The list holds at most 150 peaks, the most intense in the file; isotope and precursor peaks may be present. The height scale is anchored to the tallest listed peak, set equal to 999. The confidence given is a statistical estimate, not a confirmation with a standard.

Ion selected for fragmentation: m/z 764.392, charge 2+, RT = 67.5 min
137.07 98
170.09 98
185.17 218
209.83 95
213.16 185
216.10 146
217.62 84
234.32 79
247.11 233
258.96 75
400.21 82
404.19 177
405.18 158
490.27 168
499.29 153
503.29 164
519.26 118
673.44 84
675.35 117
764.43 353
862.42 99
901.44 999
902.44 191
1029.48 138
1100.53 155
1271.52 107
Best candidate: VLSQAQPEGDGATVR [90%]
Modifications: none | Molecular formula: C63H106N20O24 | Explained intensity: 54% | Backbone bonds with an ion: 6 of 14 | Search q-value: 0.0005 | Measured neutral mass: 1526.769 Da | Residues whose order the peaks leave open: V1-L2, S3-Q4, P7-E8, G9-D10, G11-R15
Marked peaks: y5 503.29, y7 675.35, y9 901.44, y10 1029.48, y11 1100.53, b2 213.16, b5 499.29, a2 185.17, int(SQ) 216.10, y9 13C 902.44

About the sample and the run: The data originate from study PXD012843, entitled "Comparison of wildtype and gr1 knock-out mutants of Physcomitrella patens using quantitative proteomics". The sample is from Physcomitrium patens. Experimental condition: material: protonema; treatment: low light; mixed genotypes: wild type background (plastid roGFP2 sensor line) and gr1 knockout. Cleavage enzyme: trypsin. The peptide ions were fragmented by HCD; the mass spectrometer was Q Exactive.